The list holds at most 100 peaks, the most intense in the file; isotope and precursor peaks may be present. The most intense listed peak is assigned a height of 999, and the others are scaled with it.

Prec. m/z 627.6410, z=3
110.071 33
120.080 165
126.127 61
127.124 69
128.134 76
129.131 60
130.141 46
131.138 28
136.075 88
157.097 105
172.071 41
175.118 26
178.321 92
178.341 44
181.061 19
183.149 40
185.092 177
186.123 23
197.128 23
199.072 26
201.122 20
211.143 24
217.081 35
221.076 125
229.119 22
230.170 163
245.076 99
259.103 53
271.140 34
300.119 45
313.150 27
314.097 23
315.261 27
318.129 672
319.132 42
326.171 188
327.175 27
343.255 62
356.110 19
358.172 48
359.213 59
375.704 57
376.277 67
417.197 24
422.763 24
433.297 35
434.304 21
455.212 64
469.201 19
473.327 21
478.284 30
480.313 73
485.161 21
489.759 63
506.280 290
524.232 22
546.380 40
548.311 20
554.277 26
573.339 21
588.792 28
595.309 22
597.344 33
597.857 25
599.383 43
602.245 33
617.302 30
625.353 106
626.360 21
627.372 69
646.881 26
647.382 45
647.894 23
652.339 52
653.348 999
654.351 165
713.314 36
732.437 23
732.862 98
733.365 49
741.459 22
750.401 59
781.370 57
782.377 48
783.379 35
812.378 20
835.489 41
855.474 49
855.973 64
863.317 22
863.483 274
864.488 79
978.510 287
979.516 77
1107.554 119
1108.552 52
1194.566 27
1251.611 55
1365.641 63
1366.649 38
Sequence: [+229.1629]-EFFPLDESGNVVPSD
Confidence: 0.99
Elemental formula: C82[13C]4H126N17[15N]O29 | Explained intensity: 73% | Cleavages seen: 12 of 14 | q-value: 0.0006 | Source protein: Aldo-keto reductase family 1 member B1 (AKR1B1, P15121) | Position in protein: 121-135 | Organism: Homo sapiens | Measured neutral mass: 1879.901 Da | Termini: one end was not made by the enzyme | Order taken from the database: S8-G9, S14-D15
Labelled peaks: 120.080 is imm. F; 126.127 is reporter ion; 127.124 is reporter ion; 128.134 is reporter ion; 129.131 is reporter ion; 130.141 is reporter ion; 131.138 is reporter ion; 157.097 is internal-PS-CO; 172.071 is internal-GN; 183.149 is internal-PL-CO; 185.092 is internal-PS; 197.128 is internal-VP; 199.072 is internal-ES-H2O; 201.122 is internal-LD-CO; 211.143 is internal-PL; 217.081 is internal-ES; 221.076 is y2; 229.119 is internal-LD; 230.170 is tag ion; 245.076 is internal-DE; 259.103 is internal-SGN; 271.140 is internal-GNV; 300.119 is y3-H2O; 318.129 is y3; 319.132 is y3 isotope; 326.171 is internal-PLD; 327.175 is internal-PLD isotope; 358.172 is internal-SGNV; 359.213 is b1; 417.197 is y4; 455.212 is internal-PLDE; 478.284 is a2; 506.280 is b2; 625.353 is a3; 626.360 is a3 isotope; 653.348 is b3; 654.351 is b3 isotope; 750.401 is b4; 835.489 is a5; 863.483 is b5; 864.488 is b5 isotope; 978.510 is b6; 979.516 is b6 isotope; 1107.554 is b7; 1108.552 is b7 isotope; 1251.611 is b9; 1365.641 is b10; 1366.649 is b10 isotope

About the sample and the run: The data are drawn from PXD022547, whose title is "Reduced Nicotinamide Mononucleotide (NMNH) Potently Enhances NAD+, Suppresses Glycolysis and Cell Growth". Species sampled: Homo sapiens. Sample details: material: cultured cells. Proteins were subjected to digestion with trypsin. Precursors were fragmented using HCD; instrument: Orbitrap Fusion Lumos.